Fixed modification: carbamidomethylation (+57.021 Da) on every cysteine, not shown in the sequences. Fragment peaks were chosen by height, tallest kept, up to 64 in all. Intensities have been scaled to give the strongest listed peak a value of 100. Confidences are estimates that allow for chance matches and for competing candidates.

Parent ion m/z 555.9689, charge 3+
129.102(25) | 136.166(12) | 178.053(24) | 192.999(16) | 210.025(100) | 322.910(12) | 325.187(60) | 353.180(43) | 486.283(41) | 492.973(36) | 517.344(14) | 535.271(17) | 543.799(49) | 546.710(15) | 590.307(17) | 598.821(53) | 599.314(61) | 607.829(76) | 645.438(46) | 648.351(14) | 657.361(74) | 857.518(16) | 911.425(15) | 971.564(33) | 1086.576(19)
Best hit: (-17.03)-QGALVQDGGPDKRTLK [90%]
Modified residues: cyclisation to pyroglutamate on the N-terminus
Elemental formula: C71H120N22O24
Calculated monoisotopic mass: 1664.8846 Da
Bonds covered: 7 of 15
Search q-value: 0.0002
Observed mass: 1664.885 Da
Peak annotations:
y1-H2O 129.102
a4 325.187
b4 353.180
y9^2 486.283
y4 517.344
y10^2 543.799
y11-H2O^2 598.821
y11-NH3^2 599.314
y11^2 607.829
y5 645.438
y12-H2O^2 648.351
y12^2 657.361
y7 857.518
y9 971.564
y10 1086.576

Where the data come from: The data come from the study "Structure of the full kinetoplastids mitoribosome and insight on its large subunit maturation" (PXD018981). The study's record names Leishmania tarentolae and Trypanosoma cruzi cruzi. The digesting enzyme was trypsin. The mass spectrometer was Q Exactive.